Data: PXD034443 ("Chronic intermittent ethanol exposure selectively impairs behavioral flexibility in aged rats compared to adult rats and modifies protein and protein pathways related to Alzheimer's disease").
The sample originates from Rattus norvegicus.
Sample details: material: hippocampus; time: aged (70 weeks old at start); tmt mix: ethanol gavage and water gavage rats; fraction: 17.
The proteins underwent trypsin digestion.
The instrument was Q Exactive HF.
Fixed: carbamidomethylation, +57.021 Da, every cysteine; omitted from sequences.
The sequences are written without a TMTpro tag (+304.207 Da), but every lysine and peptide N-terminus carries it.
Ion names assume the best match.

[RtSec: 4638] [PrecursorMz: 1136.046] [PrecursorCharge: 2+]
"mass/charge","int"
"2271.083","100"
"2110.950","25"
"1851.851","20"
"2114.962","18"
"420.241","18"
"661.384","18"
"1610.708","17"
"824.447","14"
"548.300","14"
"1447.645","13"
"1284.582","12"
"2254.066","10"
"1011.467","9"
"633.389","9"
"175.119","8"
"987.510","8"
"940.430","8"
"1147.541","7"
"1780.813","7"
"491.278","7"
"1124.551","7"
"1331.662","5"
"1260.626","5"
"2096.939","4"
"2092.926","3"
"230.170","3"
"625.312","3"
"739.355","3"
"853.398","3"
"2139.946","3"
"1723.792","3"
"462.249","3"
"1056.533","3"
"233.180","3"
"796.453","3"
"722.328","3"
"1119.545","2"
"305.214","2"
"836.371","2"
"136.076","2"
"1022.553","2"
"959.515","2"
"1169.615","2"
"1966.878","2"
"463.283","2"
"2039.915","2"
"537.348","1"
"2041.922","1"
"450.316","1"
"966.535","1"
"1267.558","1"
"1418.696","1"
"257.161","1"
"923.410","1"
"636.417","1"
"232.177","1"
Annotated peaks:
175.119  y1+ +R
462.249  y4+ +GMV
625.312  y5+ +Y
739.355  y6+ +N
853.398  y7+ +N
940.430  y8+ +S
1011.467  y9+ +A
1124.551  y10+ +L
1284.582  y11+ +C
1447.645  y12+ +Y
1610.708  y13+ +Y
1723.792  y14+ +I
1780.813  y15+ +G
1851.851  y16+ +A
420.241  b1+ +D
491.278  b2+ +A
548.300  b3+ +G
661.384  b4+ +I
824.447  b5+ +Y
987.510  b6+ +Y
1147.541  b7+ +C
1260.626  b8+ +L
1331.662  b9+ +A
1418.696  b10+ +S
257.161  y2-NH3+
722.328  y6-NH3+
836.371  y7-NH3+
923.410  y8-NH3+
1267.558  y11-NH3+
463.283  a2+
633.389  a4+
796.453  a5+
959.515  a6+
1119.545  a7+
2271.083  p+
136.076  immonium Y
305.214  tag ion
Best hit: DAGIYYCLASNNYGMVR (99%)
Modified residues: only the fixed ones | Formula: C93[13C]7H152N24[15N]2O30S2 | Calculated monoisotopic mass: 2270.0785 Da | Backbone bonds with an ion: 14 of 16 | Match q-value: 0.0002 | Source protein: Contactin-1 (Cntn1, Q63198) | Position in protein: 108-124